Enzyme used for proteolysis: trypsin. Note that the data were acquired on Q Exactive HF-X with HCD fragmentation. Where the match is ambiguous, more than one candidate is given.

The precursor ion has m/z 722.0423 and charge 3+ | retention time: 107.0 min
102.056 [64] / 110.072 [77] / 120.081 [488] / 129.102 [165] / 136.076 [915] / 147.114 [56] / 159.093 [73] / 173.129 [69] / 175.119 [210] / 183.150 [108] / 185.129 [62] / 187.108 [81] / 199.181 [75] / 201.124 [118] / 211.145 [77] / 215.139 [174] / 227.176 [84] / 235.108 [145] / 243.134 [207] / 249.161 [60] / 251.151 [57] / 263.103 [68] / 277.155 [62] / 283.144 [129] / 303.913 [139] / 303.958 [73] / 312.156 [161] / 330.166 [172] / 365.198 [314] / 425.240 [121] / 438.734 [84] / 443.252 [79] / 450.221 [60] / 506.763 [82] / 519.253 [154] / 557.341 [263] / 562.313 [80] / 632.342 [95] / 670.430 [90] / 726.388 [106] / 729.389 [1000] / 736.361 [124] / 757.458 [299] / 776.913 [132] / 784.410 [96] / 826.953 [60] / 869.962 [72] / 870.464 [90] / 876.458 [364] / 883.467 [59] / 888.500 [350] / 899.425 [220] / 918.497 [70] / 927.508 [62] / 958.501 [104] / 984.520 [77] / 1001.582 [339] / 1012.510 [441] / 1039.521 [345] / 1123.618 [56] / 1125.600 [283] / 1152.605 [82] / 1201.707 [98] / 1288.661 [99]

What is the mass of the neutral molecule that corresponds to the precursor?
The neutral mass is 2163.105 Da, from (m/z − 1.00728) × 3.

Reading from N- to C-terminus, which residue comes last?
Arginine, i.e. R.

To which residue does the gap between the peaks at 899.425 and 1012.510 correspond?
Peak-to-peak difference 113.085; matches leucine or isoleucine (L/I), residue mass 113.084.

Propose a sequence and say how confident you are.
IHVN(+0.98)GVDYLIYFPITQDR
Assignment confidence: probable
Other contenders: none in contention

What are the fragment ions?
[(110.072, "imm. H"), (120.081, "imm. F"), (136.076, "imm. Y"), (175.119, "y1"), (183.150, "int PI-CO"), (199.181, "int LI-CO"), (211.145, "int PI"), (215.139, "int IT"), (227.176, "int LI"), (249.161, "int YL-CO"), (251.151, "b2"), (277.155, "int YL"), (365.198, "y6^2+"), (438.734, "y7^2+"), (450.221, "b8^2+"), (506.763, "b9^2+"), (519.253, "y4"), (632.342, "y5"), (729.389, "y6"), (736.361, "b7"), (876.458, "y7"), (899.425, "b8"), (984.520, "a9"), (1012.510, "b9"), (1039.521, "y8"), (1125.600, "b10"), (1152.605, "y9"), (1288.661, "b11")]

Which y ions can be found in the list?
y1, y4, y5, y6, y7, y8 and y9.

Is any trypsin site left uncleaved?
No missed sites.